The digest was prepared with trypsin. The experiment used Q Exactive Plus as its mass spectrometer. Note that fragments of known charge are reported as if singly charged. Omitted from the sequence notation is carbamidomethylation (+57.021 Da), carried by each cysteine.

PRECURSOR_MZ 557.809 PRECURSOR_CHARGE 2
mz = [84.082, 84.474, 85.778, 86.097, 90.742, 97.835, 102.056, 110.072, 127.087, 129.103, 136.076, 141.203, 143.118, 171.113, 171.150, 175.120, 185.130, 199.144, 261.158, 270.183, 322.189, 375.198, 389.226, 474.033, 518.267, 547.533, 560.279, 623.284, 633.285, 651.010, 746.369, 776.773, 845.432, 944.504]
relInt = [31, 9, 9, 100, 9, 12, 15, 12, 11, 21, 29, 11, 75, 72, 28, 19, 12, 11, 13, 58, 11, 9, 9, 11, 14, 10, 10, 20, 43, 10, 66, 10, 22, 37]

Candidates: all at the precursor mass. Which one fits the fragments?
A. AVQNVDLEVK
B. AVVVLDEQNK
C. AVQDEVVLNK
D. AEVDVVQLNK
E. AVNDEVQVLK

Option B. Matched b and y ions per candidate: 2 for A, 8 for B, 3 for C, 1 for D and 2 for E.

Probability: 0.99
Fragment ions:
  84.082 imm K-NH3
  86.097 imm L/I
  102.056 imm E
  129.103 y1-H2O
  143.118 a2
  171.113 b2
  171.150 int(VV-CO)
  199.144 int(VV)
  261.158 y2
  270.183 b3
  518.267 y4
  633.285 y5
  746.369 y6
  845.432 y7
  944.504 y8